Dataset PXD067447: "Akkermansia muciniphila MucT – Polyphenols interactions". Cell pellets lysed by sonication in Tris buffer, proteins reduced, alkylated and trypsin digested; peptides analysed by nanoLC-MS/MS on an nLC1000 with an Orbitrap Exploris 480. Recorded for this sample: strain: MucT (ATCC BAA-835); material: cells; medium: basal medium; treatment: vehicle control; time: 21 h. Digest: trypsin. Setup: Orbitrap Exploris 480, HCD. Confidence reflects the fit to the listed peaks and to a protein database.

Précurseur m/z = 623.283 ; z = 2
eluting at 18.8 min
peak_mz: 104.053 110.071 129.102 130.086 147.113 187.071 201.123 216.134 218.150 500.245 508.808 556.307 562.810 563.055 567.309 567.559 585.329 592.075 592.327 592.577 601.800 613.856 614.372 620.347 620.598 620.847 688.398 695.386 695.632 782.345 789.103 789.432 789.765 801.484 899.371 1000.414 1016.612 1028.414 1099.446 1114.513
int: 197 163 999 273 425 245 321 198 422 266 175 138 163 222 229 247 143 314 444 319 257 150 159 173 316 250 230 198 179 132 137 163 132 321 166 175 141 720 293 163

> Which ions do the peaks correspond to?
147.113	y1
218.150	y2
500.245	y8++
1114.513	y9
899.371	b7
1028.414	b8
1099.446	b9
129.102	y1-H2O
130.086	y1-NH3
201.123	y2-NH3
1000.414	a8
104.053	M immonium

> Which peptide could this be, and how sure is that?
MDFDRAYEAK, probability 0.99

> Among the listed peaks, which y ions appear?
y1, y2, y8 and y9.

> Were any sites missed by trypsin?
Missed after R5; count 1.